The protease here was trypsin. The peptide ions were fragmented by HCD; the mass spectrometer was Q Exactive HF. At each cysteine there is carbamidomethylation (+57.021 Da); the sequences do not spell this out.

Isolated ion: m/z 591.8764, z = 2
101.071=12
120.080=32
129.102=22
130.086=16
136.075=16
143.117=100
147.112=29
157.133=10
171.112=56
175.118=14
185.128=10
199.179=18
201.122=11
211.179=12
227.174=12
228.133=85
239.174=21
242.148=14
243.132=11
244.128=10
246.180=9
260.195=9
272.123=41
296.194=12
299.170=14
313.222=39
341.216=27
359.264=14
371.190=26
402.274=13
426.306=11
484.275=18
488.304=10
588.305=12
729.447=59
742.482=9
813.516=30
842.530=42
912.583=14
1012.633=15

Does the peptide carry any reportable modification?
No.

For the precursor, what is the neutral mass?
1181.738 Da; that is (m/z − 1.00728) times 2.

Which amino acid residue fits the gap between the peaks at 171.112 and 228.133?
With a residue mass of 57.021, glycine (G) matches the gap of 57.021.

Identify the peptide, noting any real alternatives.
#1 GLGLLGAIELVK, high

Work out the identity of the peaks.
147.112 -> y1; 246.180 -> y2; 359.264 -> y3; 488.304 -> y4; 729.447 -> y7; 842.530 -> y8; 1012.633 -> y10; 171.112 -> b2; 228.133 -> b3; 341.216 -> b4; 129.102 -> y1-H2O; 130.086 -> y1-NH3; 143.117 -> a2; 313.222 -> a4; 157.133 -> internal AI-CO; 185.128 -> internal AI; 199.179 -> internal LL-CO; 227.174 -> internal LL; 242.148 -> internal LGA; 243.132 -> internal IE
Looks chimeric with: GDVVAQVIAALK, 2+, precursor 592.36. Ions: 260.195 -> y2; 272.123 -> b3; 371.190 -> b4; 742.482 -> y7; 813.516 -> y8; 912.583 -> y9